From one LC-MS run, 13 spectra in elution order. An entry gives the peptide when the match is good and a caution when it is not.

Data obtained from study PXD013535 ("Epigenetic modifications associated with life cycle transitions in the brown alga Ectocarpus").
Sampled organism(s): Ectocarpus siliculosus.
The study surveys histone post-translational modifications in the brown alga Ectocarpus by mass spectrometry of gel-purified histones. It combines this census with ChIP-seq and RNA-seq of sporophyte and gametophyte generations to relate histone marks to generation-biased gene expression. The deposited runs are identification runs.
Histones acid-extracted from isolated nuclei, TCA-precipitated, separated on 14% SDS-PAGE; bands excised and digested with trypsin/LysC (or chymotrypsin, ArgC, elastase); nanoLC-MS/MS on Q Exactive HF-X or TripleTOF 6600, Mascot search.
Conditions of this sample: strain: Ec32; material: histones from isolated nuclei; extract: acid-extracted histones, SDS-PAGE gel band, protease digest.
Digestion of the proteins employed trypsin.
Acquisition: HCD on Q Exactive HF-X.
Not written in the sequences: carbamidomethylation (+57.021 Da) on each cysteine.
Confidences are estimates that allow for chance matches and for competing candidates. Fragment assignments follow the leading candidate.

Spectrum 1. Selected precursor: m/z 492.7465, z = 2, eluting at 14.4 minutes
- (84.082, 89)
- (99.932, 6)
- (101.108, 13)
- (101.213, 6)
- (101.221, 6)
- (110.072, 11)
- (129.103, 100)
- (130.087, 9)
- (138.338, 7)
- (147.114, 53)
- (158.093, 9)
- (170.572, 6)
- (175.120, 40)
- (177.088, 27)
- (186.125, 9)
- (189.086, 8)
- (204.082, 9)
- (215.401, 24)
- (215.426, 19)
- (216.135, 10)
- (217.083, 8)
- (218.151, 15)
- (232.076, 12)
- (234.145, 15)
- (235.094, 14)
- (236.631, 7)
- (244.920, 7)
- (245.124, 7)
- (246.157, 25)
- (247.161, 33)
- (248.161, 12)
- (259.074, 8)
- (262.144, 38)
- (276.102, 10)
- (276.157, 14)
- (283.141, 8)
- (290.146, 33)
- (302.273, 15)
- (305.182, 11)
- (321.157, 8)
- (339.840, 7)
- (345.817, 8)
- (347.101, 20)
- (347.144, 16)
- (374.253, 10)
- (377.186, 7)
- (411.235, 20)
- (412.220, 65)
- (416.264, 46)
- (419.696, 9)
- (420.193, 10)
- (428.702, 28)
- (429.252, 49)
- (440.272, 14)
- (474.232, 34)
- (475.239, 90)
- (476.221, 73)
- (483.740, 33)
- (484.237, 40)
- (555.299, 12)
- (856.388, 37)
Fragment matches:
147.114: y1 +K
440.272: y3 +RH
555.299: y4 +D
856.388: y7 +GED
428.702: y7²⁺
186.125: b2 +KG
419.696: b7²⁺
129.103: y1-H2O
130.087: y1-NH3
101.108: a1
483.740: prec-H2O²⁺
484.237: prec-NH3²⁺
84.082: immonium K-NH3
110.072: immonium H
Peptide matches:
  KGEDDRHK	moderate, 65%

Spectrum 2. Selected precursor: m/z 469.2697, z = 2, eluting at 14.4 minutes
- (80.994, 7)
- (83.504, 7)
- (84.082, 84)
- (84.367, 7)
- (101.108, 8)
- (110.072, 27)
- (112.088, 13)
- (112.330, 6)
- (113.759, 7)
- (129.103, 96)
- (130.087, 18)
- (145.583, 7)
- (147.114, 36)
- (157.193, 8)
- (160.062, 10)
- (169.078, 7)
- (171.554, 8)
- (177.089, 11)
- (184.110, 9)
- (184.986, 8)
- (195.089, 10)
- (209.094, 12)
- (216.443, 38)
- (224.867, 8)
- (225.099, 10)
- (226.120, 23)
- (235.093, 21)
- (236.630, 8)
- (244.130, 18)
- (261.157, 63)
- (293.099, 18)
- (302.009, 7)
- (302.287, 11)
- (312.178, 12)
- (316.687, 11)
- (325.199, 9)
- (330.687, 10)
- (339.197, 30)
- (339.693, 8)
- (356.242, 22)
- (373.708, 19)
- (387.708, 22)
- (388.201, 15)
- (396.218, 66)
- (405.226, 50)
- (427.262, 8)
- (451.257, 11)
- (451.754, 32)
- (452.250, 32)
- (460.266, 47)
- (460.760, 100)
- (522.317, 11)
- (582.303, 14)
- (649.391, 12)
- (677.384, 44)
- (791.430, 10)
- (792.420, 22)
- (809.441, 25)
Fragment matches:
147.114: y1 +K
261.157: y2 +N
582.303: y5 +PSH
809.441: y7 +AR
405.226: y7²⁺
356.242: b3 +KAR
677.384: b6 +PSH
339.197: b6²⁺
791.430: b7 +N
396.218: b7²⁺
129.103: y1-H2O
130.087: y1-NH3
244.130: y2-NH3
792.420: y7-NH3
522.317: b5-H2O
330.687: b6-NH3²⁺
387.708: b7-NH3²⁺
101.108: a1
649.391: a6
460.266: prec-H2O²⁺
460.760: prec-NH3²⁺
225.099: internal SH
325.199: internal ARP
84.082: immonium K-NH3
110.072: immonium H
112.088: immonium R-NH3
Peptide matches:
  KARPSHNK	weak, 50%

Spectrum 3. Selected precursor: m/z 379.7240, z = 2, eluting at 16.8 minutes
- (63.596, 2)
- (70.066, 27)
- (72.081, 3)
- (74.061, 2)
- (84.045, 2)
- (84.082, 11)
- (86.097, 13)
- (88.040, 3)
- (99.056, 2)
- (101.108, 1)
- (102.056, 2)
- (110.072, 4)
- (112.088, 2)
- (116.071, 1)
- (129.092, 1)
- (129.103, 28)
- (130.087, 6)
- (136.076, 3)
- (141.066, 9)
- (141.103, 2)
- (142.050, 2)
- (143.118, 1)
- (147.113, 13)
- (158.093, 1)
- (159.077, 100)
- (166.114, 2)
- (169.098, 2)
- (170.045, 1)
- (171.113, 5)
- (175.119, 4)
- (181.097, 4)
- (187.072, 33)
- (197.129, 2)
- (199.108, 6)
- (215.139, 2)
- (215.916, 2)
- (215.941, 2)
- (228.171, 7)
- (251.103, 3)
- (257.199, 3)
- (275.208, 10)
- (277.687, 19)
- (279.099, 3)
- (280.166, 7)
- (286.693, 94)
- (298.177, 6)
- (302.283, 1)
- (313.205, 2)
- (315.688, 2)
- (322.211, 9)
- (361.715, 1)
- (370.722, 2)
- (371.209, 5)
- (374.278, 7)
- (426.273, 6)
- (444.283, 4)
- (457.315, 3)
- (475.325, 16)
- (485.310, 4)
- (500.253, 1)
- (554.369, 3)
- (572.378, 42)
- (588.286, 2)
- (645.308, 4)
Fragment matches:
147.113: y1 +K
275.208: y2 +K
374.278: y3 +V
475.325: y4 +T
572.378: y5 +P
286.693: y5²⁺
322.211: y6²⁺ +A
187.072: b2 +DA
129.103: y1-H2O
130.087: y1-NH3
257.199: y2-H2O
457.315: y4-H2O
554.369: y5-H2O
277.687: y5-H2O²⁺
313.205: y6-H2O²⁺
88.040: a1
159.077: a2
370.722: prec-H2O²⁺
371.209: prec-NH3²⁺
141.103: internal AP-CO
169.098: internal AP
171.113: internal PT-CO
181.097: internal PT-H2O
199.108: internal PT
228.171: internal VK
280.166: internal PTV-H2O
298.177: internal PTV
426.273: internal PTVK
70.066: immonium P
72.081: immonium V
74.061: immonium T
84.082: immonium K-NH3
101.108: immonium K
Peptide matches:
  DAPTVKK	strong, 95%
Molecular formula: C33H59N9O11
Precursor mass error: +0.1 ppm
Intensity explained: 85%
Bond coverage: 6 of 6
Stretches of unproven order: none

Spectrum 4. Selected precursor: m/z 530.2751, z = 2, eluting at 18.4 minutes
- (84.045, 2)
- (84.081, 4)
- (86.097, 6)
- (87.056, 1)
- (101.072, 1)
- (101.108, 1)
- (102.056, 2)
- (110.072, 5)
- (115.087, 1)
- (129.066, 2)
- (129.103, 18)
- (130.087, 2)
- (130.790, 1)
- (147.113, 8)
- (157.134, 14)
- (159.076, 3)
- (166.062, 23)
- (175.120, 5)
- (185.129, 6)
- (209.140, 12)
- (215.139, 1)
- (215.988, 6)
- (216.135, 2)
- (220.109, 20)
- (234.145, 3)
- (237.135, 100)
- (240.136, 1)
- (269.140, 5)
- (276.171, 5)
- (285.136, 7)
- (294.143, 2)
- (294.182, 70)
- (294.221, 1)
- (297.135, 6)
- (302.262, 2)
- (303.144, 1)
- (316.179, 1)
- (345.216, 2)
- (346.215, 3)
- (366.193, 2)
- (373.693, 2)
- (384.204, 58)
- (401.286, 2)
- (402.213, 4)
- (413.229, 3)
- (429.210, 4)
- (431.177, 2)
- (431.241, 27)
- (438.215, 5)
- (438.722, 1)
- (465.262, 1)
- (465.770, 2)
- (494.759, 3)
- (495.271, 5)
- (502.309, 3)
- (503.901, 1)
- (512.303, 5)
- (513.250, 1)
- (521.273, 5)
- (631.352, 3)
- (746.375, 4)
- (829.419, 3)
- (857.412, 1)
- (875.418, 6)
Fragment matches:
175.120: y1 +R
502.309: y4 +KQA
631.352: y5 +E
316.179: y5²⁺
746.375: y6 +D
373.693: y6²⁺
875.418: y7 +E
438.215: y7²⁺
494.759: y8²⁺ +L
185.129: b2 +AL
857.412: y7-H2O
429.210: y7-H2O²⁺
157.134: a2
521.273: prec-H2O²⁺
84.045: immonium E-H2O
84.081: immonium K-NH3
86.097: immonium L/I
101.072: immonium Q
101.108: immonium K
102.056: immonium E
Peptide matches:
  ALEDEKQAR	strong, 85%
Molecular formula: C43H74N14O17
Precursor mass error: +0.0 ppm
Intensity explained: 16%
Bond coverage: 6 of 8
Stretches of unproven order: K6-A8

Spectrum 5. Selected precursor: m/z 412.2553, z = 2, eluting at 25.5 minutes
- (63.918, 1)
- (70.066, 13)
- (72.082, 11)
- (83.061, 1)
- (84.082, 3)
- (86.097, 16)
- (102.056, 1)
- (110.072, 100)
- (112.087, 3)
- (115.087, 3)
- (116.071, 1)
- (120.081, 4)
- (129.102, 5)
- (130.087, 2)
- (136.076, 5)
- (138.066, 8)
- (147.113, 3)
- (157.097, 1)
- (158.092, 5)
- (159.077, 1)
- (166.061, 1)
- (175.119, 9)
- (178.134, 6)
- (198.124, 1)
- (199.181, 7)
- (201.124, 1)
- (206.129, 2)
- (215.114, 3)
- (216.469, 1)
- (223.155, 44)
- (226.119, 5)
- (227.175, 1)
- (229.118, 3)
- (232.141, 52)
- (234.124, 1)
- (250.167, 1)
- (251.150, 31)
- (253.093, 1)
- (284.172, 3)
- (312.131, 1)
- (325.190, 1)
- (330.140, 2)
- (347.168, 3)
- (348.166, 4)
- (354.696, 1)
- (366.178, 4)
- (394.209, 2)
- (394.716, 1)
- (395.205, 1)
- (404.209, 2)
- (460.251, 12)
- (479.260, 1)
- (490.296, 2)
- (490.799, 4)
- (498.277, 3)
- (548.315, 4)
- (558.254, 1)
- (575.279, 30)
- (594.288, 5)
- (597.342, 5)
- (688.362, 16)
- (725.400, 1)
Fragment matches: no assignments
Peptide matches: none found

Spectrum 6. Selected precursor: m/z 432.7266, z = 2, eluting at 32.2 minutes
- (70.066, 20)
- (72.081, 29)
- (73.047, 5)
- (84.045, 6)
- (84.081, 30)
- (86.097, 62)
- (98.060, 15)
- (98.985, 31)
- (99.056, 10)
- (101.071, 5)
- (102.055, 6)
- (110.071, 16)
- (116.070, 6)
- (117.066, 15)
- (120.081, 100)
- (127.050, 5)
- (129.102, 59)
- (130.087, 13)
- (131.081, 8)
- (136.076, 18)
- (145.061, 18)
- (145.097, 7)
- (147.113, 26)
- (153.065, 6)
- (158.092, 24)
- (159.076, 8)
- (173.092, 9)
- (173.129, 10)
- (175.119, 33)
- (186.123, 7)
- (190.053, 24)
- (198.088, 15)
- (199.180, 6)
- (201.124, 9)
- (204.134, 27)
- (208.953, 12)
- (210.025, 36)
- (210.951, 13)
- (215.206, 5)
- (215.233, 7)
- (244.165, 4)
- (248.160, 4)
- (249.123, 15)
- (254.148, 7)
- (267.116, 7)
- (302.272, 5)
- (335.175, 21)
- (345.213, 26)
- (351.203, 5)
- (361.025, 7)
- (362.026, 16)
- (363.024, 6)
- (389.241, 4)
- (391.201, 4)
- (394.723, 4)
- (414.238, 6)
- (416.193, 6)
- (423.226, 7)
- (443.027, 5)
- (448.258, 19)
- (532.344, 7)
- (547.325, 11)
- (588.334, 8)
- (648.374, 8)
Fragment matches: no assignments
Peptide matches: not identified

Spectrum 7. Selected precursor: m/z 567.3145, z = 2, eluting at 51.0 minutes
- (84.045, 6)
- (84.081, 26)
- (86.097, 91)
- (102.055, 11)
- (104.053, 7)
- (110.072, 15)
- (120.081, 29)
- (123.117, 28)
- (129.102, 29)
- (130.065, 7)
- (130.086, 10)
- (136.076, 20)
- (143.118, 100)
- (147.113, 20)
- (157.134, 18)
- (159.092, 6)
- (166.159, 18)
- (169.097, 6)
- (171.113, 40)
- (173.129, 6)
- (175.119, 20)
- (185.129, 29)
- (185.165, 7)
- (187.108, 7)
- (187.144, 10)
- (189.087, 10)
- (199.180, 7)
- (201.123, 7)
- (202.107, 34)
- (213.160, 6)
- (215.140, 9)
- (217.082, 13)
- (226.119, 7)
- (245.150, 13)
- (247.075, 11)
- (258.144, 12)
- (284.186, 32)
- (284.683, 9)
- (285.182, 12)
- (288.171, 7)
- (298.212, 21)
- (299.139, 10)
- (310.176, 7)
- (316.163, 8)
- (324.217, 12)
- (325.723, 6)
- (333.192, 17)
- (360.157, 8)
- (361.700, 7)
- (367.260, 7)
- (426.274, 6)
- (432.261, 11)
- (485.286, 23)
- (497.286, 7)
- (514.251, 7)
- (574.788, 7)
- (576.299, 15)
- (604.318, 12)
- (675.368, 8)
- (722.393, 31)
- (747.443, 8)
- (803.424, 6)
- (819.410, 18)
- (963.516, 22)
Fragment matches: no assignments
Peptide matches: no peptide assigned

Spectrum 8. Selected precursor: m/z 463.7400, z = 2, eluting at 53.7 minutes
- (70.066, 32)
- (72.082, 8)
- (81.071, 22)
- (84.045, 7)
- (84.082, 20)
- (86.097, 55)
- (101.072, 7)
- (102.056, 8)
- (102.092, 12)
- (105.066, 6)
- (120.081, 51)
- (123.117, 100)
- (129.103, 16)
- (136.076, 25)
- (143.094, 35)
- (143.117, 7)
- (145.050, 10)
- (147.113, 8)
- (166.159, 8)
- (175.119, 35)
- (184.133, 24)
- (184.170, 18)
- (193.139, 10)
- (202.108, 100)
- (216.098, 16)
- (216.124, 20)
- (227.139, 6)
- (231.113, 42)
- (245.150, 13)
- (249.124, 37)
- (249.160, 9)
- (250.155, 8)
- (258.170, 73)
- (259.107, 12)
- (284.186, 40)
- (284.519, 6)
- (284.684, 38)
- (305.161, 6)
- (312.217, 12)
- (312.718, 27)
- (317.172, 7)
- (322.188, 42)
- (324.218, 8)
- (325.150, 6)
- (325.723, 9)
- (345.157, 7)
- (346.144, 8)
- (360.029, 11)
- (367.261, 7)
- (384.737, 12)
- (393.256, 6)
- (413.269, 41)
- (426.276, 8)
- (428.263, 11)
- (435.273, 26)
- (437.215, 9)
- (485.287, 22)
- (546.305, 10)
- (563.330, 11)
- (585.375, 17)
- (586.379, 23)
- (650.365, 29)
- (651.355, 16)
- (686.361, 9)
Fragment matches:
175.119: y1 +R
322.188: y2 +F
435.273: y3 +I
563.330: y4 +Q
650.365: y5 +S
305.161: y2-NH3
546.305: y4-NH3
317.172: y5-NH3²⁺
259.107: b2-H2O
346.144: b3-H2O
102.056: a1
249.124: a2
84.045: immonium E-H2O
86.097: immonium L/I
101.072: immonium Q
120.081: immonium F
Peptide matches:
  EFSQIFR	strong, 90%
Molecular formula: C43H63N11O12
Precursor mass error: -0.3 ppm
Intensity explained: 26%
Bond coverage: 5 of 6
Stretches of unproven order: E1-F2

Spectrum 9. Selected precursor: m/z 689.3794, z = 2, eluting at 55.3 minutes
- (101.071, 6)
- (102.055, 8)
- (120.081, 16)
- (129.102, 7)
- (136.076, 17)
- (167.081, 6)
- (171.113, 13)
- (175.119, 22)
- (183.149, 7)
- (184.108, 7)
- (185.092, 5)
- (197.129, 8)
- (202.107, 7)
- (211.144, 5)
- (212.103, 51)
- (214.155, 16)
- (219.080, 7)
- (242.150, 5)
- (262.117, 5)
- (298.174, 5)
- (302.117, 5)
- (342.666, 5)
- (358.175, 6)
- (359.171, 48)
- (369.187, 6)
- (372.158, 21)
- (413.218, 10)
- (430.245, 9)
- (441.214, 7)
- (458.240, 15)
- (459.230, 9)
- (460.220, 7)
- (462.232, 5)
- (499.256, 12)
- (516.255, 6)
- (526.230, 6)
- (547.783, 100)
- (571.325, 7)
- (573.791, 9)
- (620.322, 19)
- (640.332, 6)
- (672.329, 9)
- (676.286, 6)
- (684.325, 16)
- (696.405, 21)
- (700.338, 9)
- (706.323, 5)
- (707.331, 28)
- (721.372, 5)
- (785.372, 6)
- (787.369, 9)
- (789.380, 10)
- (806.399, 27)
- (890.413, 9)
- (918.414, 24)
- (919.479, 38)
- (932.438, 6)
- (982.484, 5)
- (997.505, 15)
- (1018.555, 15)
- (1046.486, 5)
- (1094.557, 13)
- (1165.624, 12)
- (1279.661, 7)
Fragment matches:
175.119: y1 +R
700.338: y7
787.369: y8 +S
997.505: y10 +PI
499.256: y10²⁺
1094.557: y11 +P
547.783: y11²⁺
171.113: b2 +VA
298.174: internal PIS
Peptide matches:
  VALPPISPAANGDR	strong, 85%
Molecular formula: C60H100N18O19
Precursor mass error: +2.2 ppm
Intensity explained: 24%
Bond coverage: 6 of 13
Stretches of unproven order: V1-A2, P5-I6, P8-D13
Looks chimeric with: QIM(ox)ATYPSLNFTPHQM(ox)R (3+, m/z 689.66): b2 242.150, b4 460.220, y5 684.325, y6 785.372, y7 932.438, y8 1046.486

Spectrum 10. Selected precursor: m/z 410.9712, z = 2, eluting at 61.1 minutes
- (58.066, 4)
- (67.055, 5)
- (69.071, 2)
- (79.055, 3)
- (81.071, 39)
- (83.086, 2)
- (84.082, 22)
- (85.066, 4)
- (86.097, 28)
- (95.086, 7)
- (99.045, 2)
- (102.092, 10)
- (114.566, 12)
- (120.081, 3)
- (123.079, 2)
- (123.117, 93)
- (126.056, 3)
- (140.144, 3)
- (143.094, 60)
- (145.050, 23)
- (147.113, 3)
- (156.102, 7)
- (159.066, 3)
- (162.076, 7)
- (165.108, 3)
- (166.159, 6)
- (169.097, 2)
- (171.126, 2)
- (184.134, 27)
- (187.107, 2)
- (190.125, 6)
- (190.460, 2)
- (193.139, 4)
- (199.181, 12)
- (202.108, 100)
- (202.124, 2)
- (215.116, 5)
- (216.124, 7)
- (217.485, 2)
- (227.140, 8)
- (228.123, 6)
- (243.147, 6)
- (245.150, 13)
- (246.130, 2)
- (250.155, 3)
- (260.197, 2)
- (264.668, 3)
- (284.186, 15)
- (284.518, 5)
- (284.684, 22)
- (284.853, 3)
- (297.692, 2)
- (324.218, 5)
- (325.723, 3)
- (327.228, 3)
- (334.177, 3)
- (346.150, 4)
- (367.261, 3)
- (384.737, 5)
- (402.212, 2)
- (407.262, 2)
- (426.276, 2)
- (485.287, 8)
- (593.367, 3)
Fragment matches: no assignments
Peptide matches: unidentified

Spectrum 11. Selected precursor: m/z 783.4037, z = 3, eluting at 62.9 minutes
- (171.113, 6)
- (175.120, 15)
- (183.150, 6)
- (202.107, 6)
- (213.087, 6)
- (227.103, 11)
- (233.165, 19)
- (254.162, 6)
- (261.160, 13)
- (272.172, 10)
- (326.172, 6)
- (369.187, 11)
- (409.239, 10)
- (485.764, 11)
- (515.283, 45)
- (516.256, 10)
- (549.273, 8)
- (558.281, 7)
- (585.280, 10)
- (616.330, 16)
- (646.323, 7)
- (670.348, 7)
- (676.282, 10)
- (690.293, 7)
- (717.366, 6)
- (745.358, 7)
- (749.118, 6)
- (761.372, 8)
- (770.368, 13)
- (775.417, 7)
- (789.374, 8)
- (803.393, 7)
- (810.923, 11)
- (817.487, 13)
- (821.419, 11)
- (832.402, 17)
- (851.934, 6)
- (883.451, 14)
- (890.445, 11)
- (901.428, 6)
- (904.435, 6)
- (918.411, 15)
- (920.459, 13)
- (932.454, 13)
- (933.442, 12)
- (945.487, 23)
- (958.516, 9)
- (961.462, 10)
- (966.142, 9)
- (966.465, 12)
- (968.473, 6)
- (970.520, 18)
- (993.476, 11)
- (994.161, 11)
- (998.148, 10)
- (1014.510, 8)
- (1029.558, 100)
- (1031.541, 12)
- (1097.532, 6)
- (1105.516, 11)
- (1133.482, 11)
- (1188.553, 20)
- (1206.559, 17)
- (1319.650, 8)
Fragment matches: no assignments
Peptide matches: not identified

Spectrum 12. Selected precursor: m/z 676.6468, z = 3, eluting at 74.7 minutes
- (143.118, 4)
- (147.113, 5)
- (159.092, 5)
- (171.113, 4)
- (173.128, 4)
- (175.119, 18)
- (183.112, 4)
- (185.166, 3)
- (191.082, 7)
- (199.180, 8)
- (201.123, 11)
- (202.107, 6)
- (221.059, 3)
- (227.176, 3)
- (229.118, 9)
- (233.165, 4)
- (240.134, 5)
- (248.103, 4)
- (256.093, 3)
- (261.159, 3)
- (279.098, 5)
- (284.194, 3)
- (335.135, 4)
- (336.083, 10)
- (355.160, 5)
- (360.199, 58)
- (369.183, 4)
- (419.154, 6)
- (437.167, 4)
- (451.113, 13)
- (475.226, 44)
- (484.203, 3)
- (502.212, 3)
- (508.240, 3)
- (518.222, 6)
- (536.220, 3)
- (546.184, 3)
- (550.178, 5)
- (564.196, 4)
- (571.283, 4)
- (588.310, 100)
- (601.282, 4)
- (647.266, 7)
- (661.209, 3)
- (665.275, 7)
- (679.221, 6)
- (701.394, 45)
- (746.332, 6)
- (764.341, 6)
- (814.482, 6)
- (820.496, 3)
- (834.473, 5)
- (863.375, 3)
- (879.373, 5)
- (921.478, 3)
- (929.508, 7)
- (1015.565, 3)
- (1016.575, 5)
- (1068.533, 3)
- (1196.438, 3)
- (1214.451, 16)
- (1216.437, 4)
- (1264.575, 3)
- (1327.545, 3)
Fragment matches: no assignments
Peptide matches: unidentified

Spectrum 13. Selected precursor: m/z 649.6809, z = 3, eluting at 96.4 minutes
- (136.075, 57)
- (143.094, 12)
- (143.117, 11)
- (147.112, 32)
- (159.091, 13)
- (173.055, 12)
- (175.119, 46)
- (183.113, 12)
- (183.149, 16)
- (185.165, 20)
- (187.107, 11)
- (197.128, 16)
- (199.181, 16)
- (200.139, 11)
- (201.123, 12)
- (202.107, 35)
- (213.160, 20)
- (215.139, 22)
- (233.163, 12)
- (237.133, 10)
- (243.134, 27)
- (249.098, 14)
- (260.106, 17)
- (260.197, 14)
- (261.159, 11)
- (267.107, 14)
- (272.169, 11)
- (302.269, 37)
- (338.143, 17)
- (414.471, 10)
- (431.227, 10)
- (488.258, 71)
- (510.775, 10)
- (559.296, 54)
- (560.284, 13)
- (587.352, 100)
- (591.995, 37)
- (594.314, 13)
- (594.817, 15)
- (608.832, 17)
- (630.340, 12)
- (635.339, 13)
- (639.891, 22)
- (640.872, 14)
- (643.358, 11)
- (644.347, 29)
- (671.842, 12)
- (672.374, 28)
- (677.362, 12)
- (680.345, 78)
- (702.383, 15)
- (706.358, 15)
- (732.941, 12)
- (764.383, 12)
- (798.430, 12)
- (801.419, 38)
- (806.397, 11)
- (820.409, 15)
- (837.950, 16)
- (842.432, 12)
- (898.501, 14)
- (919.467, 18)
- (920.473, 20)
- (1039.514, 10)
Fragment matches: no assignments
Peptide matches: unknown